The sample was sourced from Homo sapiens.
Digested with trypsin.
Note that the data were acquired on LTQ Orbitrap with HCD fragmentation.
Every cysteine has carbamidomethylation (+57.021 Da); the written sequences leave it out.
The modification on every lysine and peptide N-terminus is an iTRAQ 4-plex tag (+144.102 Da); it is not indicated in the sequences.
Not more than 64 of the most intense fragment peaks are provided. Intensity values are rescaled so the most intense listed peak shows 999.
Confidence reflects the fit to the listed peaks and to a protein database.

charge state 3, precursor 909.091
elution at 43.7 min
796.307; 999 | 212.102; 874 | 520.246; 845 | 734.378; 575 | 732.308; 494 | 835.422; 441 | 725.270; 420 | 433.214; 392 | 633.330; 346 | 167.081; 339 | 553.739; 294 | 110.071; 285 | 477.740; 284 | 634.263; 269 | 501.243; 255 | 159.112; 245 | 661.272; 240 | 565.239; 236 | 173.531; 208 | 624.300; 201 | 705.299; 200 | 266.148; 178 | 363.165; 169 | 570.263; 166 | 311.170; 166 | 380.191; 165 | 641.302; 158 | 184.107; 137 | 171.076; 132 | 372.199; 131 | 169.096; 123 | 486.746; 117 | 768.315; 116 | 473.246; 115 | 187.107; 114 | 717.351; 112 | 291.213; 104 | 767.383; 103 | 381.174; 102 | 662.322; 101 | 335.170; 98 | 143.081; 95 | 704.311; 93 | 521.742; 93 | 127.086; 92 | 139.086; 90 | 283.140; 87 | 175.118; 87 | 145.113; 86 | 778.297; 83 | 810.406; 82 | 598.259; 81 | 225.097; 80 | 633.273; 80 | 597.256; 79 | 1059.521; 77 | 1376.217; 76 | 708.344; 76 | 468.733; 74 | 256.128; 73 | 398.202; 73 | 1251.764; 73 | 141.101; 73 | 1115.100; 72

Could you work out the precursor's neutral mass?
Neutral mass = 3 × (m/z − 1.00728) = 2724.251 Da.

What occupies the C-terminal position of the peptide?
Arginine (R).

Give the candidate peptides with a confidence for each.
M[Oxidation]SGECAPNVSVSVSTSHTTISGGGSR
Estimated confidence: 0.99

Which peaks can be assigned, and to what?
110.071 immonium H
141.101 internal AP-CO
159.112 internal VS-CO
169.096 internal AP
175.118 y1
184.107 internal PN-CO
187.107 internal VS
212.102 internal PN
225.097 internal SH
283.140 internal APN
311.170 internal PNV
372.199 b3-CH4SO
398.202 internal PNVS
433.214 y5
477.740 y10-H2O^2
486.746 y10^2
501.243 b4-CH4SO
520.246 y6
565.239 b4
624.300 y13^2
633.330 y7
661.272 b5-CH4SO
708.344 y15-H2O^2
717.351 y15^2
725.270 b5
732.308 b6-CH4SO
734.378 y8
768.315 a6
778.297 b6-H2O
796.307 b6
810.406 y17^2
835.422 y9
1059.521 y11